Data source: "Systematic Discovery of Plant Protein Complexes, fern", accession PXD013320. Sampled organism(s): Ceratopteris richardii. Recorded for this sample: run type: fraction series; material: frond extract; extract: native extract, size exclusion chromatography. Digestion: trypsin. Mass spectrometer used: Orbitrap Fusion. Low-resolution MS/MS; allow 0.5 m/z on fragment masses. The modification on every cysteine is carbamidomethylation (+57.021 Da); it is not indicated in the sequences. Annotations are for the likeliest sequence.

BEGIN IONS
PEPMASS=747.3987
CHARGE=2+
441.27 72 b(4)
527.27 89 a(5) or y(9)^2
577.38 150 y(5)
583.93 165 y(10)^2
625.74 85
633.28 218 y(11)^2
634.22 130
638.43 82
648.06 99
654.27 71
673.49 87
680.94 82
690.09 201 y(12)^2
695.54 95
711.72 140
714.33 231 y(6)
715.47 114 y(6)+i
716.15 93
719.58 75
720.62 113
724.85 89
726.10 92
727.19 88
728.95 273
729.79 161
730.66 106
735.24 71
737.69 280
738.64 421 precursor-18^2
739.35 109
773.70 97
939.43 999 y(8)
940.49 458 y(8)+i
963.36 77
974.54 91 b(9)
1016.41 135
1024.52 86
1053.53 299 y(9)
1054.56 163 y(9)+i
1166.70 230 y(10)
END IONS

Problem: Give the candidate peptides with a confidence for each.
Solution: DIVLNPQHGTMLR, very strong